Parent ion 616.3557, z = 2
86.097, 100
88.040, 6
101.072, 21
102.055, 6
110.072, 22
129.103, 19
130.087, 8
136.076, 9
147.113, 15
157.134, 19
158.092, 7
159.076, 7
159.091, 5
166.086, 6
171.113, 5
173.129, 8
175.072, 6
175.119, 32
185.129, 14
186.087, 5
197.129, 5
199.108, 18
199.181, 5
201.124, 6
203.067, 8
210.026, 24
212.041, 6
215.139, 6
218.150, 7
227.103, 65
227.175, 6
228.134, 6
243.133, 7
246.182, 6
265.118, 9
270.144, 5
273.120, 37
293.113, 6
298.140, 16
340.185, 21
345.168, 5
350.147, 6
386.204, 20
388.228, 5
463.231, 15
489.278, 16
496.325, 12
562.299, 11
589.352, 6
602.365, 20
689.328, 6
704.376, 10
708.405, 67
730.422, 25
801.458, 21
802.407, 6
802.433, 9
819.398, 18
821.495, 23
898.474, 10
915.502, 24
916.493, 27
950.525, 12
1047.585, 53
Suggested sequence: IAPEIPDHIVK
Probability: 99%
Elemental formula: C57H94N14O16
Precursor mass error: -0.3 ppm
Intensity explained: 45%
Bond coverage: 7 of 10
From protein: Indole-3-glycerol phosphate synthase (trpC2, A0ABY3Z8V8)
Position in protein: 203-213
Species: Streptomyces rimosus
Measured neutral mass: 1230.697 Da
Residues whose order the peaks leave open: I1-A2, P6-D7, H8-I9
Identified fragments:
Imm-L/I	86.097
Imm-D	88.040
Imm-E	102.055
Imm-H	110.072
y1-H2O	129.103
y1-NH3	130.087
y1	147.113
a2	157.134
b2	185.129
y2	246.182
APE internal	298.140
PEI internal	340.185
PDH internal	350.147
IPDH internal	463.231
y4	496.325
PDHIV internal	562.299
PEIPDH internal	689.328
y6	708.405
y7	821.495
y8	950.525
y9	1047.585

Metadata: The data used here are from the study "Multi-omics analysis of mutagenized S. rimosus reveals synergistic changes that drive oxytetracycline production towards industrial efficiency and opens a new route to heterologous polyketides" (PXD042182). Source species: Streptomyces rimosus subsp. rimosus. The sample: material: cells. The protease used was trypsin. Instrument for these spectra: Q Exactive HF. Note that fragments of known charge are reported as if singly charged.